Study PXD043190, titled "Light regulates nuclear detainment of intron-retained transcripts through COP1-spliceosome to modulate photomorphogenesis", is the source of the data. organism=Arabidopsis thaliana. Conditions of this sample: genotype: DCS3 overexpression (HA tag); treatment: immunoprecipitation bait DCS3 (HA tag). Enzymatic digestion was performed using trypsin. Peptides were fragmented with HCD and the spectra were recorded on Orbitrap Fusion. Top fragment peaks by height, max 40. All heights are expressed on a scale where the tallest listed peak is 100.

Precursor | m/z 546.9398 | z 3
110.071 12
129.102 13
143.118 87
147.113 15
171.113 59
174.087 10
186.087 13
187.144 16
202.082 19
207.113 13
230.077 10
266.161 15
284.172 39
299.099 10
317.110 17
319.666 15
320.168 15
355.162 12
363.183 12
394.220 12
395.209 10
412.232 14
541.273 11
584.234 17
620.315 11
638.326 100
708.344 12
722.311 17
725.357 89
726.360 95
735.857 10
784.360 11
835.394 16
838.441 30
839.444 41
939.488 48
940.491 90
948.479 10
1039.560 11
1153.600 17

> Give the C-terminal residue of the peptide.
K, that is, lysine.

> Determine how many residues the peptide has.
16 residues in total.

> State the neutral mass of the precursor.
Result 1637.798 Da; calc: (m/z − 1.00728) × 3.

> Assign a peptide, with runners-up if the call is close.
VANSDGGVTLSPEQHK
Confidence: high
Alternative assignments: none close

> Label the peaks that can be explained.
[(110.07, "imm H"), (129.10, "y1-H2O"), (143.12, "a2"), (147.11, "y1"), (171.11, "b2"), (174.09, "int. NS-CO"), (186.09, "int. AN"), (202.08, "int. NS"), (230.08, "int. DGG"), (266.16, "y2-H2O"), (284.17, "y2"), (299.10, "int. NSD-H2O"), (317.11, "int. NSD"), (319.67, "y5++"), (355.16, "b4-NH3"), (363.18, "y6++"), (394.22, "y3-H2O"), (412.23, "y3"), (541.27, "y4"), (584.23, "b7-NH3"), (620.32, "y5-H2O"), (638.33, "y5"), (725.36, "y6"), (838.44, "y7"), (939.49, "y8")]

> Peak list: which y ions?
y1, y2, y3, y4, y5, y6, y7 and y8.